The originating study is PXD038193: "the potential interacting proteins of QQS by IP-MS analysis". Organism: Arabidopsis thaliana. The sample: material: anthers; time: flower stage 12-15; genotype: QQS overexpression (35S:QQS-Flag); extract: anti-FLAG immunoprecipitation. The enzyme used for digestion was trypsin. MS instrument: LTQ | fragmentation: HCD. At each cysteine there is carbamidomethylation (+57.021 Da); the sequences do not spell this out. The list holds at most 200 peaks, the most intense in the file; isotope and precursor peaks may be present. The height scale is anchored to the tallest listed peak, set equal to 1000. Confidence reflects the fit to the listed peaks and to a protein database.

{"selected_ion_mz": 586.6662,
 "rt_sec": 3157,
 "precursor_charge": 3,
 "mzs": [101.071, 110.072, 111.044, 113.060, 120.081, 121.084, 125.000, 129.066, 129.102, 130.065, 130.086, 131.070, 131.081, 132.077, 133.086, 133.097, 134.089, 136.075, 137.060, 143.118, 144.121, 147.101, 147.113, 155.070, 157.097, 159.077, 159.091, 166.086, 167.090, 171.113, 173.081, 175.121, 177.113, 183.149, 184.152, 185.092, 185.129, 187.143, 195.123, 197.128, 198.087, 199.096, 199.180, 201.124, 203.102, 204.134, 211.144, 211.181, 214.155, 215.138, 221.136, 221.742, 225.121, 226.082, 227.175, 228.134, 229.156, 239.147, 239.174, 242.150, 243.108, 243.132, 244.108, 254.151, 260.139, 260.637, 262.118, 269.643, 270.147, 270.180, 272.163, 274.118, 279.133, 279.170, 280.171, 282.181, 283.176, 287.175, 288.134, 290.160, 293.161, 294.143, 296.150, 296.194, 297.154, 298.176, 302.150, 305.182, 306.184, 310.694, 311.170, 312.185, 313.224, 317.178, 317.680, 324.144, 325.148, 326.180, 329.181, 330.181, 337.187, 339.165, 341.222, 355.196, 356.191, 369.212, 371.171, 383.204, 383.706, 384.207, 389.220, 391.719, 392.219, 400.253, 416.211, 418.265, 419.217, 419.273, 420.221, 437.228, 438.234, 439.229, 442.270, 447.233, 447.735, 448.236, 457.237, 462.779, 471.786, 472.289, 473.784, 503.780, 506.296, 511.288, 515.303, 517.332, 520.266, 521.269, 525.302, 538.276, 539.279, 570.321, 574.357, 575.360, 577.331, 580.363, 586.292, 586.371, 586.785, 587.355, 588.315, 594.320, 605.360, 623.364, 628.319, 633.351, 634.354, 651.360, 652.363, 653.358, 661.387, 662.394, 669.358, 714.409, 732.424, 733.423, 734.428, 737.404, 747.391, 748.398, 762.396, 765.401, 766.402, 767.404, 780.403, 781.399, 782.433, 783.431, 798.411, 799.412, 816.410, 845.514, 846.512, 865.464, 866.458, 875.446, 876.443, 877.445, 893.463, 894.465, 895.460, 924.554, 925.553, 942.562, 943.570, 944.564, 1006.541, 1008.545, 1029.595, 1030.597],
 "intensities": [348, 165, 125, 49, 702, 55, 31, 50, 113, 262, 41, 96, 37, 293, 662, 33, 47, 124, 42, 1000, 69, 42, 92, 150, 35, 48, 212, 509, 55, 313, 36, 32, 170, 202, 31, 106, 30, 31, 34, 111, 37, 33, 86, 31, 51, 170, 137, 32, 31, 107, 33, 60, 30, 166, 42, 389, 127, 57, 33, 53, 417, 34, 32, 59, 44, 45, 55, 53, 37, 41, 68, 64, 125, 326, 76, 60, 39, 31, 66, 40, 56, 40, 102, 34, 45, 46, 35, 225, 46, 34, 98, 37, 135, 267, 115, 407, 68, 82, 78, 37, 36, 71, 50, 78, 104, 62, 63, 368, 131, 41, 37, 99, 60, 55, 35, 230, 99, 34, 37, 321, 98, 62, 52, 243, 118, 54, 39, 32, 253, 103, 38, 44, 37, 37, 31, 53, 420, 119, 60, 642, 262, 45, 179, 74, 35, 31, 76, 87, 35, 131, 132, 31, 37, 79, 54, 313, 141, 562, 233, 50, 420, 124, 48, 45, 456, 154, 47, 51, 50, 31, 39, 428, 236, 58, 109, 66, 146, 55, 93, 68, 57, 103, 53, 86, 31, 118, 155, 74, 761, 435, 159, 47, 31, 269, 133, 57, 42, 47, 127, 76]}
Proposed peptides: {"GIGLTTWSPLASGVLTGK": 0.99}
Elemental formula: C80H132N20O24
Monoisotopic mass: 1756.9723 Da
Error: +2.5 ppm
Cleavages seen: 15 of 17
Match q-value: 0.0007
Source protein: Probable voltage-gated potassium channel subunit beta (KAB1, O23016)
Location: 201-218
Observed mass: 1756.977 Da
Termini: one end was not made by the enzyme
Peak assignments: a2 143.118; y8 732.424; y7 661.387; b3 228.134; y6-17(2+) 279.170; b2 171.113; y10 942.562; y10(2+) 471.786; y4 418.265; y3 305.182; imm. W 159.091; y6 574.357; y2 204.134; y8+i 733.423; a4 313.224; y10+i 943.570; y11 1029.595; y7+i 662.394; y1-18 129.102; y10(2+)+i 472.289; y9 845.514; b8-18 798.411; y1 147.113; LASG internal 329.181; y11+i 1030.597; y6+i 575.360; a2+i 144.121; GLT internal 272.163; b8-18+i 799.412; WSP internal 371.171; SPLA internal 369.212; PLA internal 282.181; b6-18 525.302; GLT-18 internal 254.151; y4-18 400.253; y9+i 846.512; y5 517.332; b5 442.270; b4 341.222; y8+2i 734.428; y10-18 924.554; b10-18 1008.545; SPL internal 298.176; y3+i 306.184; y8-18 714.409; y1-17 130.086; GVL internal 270.180; LASG internal+i 330.181; y11-18(2+) 506.296; y4+i 419.273; y10-18(2+) 462.779; y3-18 287.175; y4-17(2+) 201.124; y10-18+i 925.553; y11(2+) 515.303